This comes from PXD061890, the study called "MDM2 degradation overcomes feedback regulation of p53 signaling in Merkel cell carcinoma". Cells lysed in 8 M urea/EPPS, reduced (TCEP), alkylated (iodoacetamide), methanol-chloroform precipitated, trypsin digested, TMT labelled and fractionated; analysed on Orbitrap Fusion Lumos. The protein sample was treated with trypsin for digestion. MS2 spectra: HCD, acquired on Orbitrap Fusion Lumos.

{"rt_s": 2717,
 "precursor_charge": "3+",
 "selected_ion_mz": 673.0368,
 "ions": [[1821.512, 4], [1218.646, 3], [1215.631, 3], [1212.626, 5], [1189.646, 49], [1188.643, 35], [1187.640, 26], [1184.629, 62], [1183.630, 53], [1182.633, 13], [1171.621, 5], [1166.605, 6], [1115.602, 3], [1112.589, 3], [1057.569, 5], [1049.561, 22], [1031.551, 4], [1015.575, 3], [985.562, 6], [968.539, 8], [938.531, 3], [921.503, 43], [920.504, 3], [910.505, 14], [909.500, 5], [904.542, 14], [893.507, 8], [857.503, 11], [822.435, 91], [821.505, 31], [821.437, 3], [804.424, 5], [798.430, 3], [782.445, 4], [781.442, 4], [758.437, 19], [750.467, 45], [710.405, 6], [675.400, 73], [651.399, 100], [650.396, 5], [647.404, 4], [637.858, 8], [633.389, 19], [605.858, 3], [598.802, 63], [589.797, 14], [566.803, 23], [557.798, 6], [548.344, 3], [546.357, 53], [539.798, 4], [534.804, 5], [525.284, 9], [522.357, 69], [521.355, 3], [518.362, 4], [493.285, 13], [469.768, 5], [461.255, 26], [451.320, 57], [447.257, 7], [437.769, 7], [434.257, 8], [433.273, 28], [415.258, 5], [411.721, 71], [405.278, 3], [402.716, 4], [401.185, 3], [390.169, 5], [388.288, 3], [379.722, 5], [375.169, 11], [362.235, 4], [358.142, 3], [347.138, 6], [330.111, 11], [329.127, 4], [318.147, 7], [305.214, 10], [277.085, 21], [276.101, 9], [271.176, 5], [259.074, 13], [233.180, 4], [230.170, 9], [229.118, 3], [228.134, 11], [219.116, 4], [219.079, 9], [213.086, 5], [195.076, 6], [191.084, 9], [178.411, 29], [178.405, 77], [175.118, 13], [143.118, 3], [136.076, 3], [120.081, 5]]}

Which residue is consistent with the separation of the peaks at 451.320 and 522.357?
The match is alanine (A): gap 71.037, residue mass 71.037.

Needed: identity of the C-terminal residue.
Lysine, written K.

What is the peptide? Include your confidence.
(tmtpro)-GALEM(ox)VQM(ox)AVEAK(tmtpro) (confidence 99%)

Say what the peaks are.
[(191.084, "internal-M(ox)A-CO"), (219.079, "internal-M(ox)A"), (228.134, "internal-VQ"), (229.118, "internal-VE"), (259.074, "internal-EM(ox)-H2O"), (276.101, "internal-QM(ox)"), (277.085, "internal-EM(ox)"), (305.214, "whole tag"), (318.147, "internal-M(ox)AV"), (347.138, "internal-QM(ox)A"), (362.235, "b1+"), (375.169, "internal-M(ox)VQ"), (390.169, "internal-LEM(ox)"), (405.278, "a2+"), (415.258, "b2-H2O+"), (433.273, "b2+"), (451.320, "y1+"), (518.362, "a3+"), (522.357, "y2+"), (539.798, "y7-H2O++"), (546.357, "b3+"), (633.389, "y3-H2O+"), (647.404, "a4+"), (651.399, "y3+"), (675.400, "b4+"), (750.467, "y4+"), (758.437, "b5-CH4SO+"), (804.424, "b5-H2O+"), (821.505, "y5+"), (822.435, "b5+"), (857.503, "b6-CH4SO+"), (893.507, "a6+"), (904.542, "y6-CH4SO+"), (921.503, "b6+"), (968.539, "y6+"), (985.562, "b7-CH4SO+"), (1031.551, "b7-H2O+"), (1049.561, "b7+")]

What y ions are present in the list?
y1, y2, y3, y4, y5 and y6.

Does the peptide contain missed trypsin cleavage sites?
The peptide contains none.

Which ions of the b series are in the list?
b1, b2, b3, b4, b5, b6 and b7.

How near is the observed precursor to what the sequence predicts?
The deviation from the calculated m/z of 673.0366 is +0.2 ppm.